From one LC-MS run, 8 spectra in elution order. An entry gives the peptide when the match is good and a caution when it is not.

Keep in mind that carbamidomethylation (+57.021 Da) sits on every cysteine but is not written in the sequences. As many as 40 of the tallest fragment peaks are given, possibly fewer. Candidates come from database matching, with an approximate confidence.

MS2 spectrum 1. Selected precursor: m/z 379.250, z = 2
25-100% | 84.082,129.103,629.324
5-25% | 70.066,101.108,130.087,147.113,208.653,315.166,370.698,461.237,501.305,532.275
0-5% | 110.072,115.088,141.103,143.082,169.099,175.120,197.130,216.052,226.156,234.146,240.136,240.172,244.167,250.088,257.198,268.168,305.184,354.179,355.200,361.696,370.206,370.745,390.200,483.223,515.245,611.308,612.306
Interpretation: KKPVASK [medium]
Interpreted peaks: imm. K-NH3 at 84.082 | y1-H2O+ at 129.103 | y5+ at 501.305 | y1+ at 147.113 | a1+ at 101.108 | y1-NH3+ at 130.087 | imm. P at 70.066 | y3+ at 305.184 | b2+ at 257.198 | y2+ at 234.146 | b2-NH3+ at 240.172

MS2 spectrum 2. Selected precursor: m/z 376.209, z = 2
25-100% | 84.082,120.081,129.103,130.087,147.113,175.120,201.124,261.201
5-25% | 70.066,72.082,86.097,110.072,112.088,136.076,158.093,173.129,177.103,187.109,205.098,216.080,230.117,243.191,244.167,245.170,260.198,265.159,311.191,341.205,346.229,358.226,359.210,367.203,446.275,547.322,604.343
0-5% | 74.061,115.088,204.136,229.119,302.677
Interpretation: FGTGNKK [medium]
Interpreted peaks: y1+ at 147.113 | imm. F at 120.081 | y1-H2O+ at 129.103 | y1-NH3+ at 130.087 | imm. K-NH3 at 84.082 | y6+ at 604.343 | b2+ at 205.098 | a2+ at 177.103 | prec-H2O++ at 367.203 | y5+ at 547.322 | y4+ at 446.275 | y5-H2O++ at 265.159 | imm. T at 74.061 | y6++ at 302.677

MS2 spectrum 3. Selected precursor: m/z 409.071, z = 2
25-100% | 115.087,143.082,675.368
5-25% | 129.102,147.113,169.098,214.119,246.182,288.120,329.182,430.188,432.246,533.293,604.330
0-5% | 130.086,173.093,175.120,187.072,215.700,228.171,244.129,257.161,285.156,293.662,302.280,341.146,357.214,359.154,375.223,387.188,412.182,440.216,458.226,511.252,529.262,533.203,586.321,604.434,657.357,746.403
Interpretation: no confident match
Several fragments fit a peptide of similar m/z: AAAATGEVK (2+), giving b2+ at 143.082 | y1+ at 147.113 | b3+ at 214.119 | y2+ at 246.182 | b4+ at 285.156 | y3+ at 375.223 | y4+ at 432.246 | y5+ at 533.293 | y6+ at 604.330 | y7+ at 675.368 | y8+ at 746.403

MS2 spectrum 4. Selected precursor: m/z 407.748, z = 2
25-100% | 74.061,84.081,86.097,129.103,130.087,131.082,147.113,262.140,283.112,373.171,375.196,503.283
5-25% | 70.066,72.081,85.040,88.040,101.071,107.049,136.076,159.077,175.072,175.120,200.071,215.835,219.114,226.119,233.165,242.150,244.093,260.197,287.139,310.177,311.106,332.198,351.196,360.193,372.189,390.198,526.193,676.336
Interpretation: unassigned

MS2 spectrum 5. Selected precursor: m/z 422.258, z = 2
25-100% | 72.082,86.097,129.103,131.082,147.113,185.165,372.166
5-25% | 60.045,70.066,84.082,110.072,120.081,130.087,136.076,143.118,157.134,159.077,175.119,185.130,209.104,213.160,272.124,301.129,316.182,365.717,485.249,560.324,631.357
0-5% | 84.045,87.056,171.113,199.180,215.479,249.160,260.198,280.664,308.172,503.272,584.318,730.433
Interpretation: LVAHYLK [medium]
Interpreted peaks: imm. L/I at 86.097 | a2+ at 185.165 | imm. V at 72.082 | y1-H2O+ at 129.103 | y1+ at 147.113 | int AHY at 372.166 | y5+ at 631.357 | imm. K-NH3 at 84.082 | b2+ at 213.160 | int AH at 209.104 | y1-NH3+ at 130.087 | imm. H at 110.072 | int VA-CO at 143.118 | imm. Y at 136.076 | y6++ at 365.717 | y5++ at 316.182 | int AHYL at 485.249 | int HY at 301.129 | y4+ at 560.324 | y4++ at 280.664 | int VAH at 308.172 | int VA at 171.113 | y6+ at 730.433 | b5+ at 584.318 | y2+ at 260.198

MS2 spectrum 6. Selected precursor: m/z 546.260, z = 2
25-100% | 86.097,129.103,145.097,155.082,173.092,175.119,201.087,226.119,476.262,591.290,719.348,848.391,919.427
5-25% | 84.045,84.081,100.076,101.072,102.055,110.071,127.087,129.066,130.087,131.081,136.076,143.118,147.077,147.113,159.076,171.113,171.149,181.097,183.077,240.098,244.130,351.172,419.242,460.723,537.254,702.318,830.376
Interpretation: unidentified

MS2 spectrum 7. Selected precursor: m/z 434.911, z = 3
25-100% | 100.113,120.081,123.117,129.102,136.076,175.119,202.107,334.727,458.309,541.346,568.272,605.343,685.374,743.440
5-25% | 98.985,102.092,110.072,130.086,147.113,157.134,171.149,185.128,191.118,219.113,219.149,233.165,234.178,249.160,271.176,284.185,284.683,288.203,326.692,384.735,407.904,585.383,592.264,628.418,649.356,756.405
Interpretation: QDKNVIM[Oxidation]GIIR [fairly high]
Intensity explained: 22%
Interpreted peaks: y5-CH4SO+ at 541.346 | y4+ at 458.309 | y5+ at 605.343 | y1+ at 175.119 | b5-NH3+ at 568.272 | y2-NH3+ at 271.176 | y2+ at 288.203

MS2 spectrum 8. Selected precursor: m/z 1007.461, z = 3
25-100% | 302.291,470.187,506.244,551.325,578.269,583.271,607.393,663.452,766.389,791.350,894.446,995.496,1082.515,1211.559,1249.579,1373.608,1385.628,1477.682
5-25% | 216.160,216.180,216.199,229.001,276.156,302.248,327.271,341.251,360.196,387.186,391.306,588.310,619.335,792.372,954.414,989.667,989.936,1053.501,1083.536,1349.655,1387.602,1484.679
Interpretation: unassigned

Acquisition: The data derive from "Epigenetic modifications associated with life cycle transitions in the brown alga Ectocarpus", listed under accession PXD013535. Sample: Ectocarpus siliculosus. Experimental condition: strain: Ec32; material: histones from isolated nuclei; extract: acid-extracted histones, SDS-PAGE gel band, protease digest. Peptides were generated by digestion with trypsin. Acquisition details: instrument Q Exactive HF-X, fragmentation HCD.